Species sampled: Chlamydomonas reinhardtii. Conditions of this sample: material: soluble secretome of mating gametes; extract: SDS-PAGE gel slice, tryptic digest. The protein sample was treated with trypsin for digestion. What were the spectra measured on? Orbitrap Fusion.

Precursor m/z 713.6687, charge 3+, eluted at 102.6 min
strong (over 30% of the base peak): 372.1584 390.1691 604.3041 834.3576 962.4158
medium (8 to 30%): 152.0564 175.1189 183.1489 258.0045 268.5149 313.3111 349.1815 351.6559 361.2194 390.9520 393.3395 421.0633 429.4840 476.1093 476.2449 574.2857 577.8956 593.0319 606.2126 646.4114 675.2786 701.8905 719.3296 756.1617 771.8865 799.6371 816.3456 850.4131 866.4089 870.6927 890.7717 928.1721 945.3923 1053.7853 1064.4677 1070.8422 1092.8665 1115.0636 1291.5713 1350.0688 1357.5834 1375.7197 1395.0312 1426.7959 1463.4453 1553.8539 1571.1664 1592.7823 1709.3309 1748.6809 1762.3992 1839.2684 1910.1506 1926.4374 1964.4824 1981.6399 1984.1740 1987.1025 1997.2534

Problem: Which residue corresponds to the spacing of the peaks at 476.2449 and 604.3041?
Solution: The separation is 128.0592, consistent with glutamine (Q) at residue mass 128.0586.

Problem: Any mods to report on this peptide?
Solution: Yes (oxidation on M3).

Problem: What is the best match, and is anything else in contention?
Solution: ELM[+15.9949]PLFTDLTQDDQDSVR
ID confidence: 99%

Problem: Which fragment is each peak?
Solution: 175.1189 [y1]; 351.6559 [y6-NH3^2]; 361.2194 [y3]; 372.1584 [b3-H2O]; 390.1691 [b3]; 476.2449 [y4]; 574.2857 [int. PLFTD]; 604.3041 [y5]; 719.3296 [y6]; 816.3456 [y7-H2O]; 834.3576 [y7]; 866.4089 [y15-H2O^2]; 945.3923 [y8-NH3]; 962.4158 [y8]; 1291.5713 [y11]

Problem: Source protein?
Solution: Phosphatase PP2A regulatory subunit A/Splicing factor 3B subunit 1-like HEAT repeat domain-containing protein (CHLRE_11g477300v5, A0A2K3D8G0), residues 201 to 218.

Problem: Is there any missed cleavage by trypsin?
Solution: Zero.